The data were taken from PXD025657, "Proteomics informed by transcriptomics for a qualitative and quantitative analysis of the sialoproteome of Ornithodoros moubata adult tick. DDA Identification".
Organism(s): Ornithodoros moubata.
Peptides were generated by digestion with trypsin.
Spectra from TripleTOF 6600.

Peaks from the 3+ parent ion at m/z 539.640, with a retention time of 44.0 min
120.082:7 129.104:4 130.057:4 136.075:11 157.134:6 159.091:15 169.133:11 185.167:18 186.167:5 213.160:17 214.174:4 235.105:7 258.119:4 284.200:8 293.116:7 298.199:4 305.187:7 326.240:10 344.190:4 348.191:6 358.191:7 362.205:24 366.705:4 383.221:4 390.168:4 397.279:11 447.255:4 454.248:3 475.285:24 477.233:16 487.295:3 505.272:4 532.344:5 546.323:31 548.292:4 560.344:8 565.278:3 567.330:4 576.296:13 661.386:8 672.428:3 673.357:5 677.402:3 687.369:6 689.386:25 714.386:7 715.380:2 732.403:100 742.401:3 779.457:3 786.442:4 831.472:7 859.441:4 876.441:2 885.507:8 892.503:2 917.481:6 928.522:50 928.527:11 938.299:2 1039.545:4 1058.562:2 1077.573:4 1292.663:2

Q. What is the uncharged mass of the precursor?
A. 1615.898 Da = 3 × (m/z − 1.00728).

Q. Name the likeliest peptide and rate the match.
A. IVLAYEPVWAIGTGK (prob. 99%)

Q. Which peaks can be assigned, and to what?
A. y_3 +TGK at 305.19, y_4 +G at 362.21, y_5 +I at 475.29, y_6 +A at 546.32, y_7 +W at 732.40, y_7++ at 366.71, y_8 +V at 831.47, y_9 +P at 928.53, b_2 +IV at 213.16, b_3 +L at 326.24, b_4 +A at 397.28, b_5 +Y at 560.34, b_6 +E at 689.39, b_7 +P at 786.44, b_8 +V at 885.51, y_1-H2O at 129.10, y_4-H2O at 344.19, y_7-H2O at 714.39, y_7-NH3 at 715.38, y_7-NH3++ at 358.19, y_10-H2O at 1039.55, a_2 at 185.17, a_6 at 661.39, internal AY at 235.11, internal LAY at 348.19, internal YEP at 390.17, internal LAYE at 477.23, internal PVWAI at 567.33, imm Y at 136.08, imm W at 159.09

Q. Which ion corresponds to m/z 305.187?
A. At m/z 305.187 the ion is y_3, which denotes the last 3 residues (TGK), charge 1+.

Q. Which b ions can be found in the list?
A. b2, b3, b4, b5, b6, b7 and b8.

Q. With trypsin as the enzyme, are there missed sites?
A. None.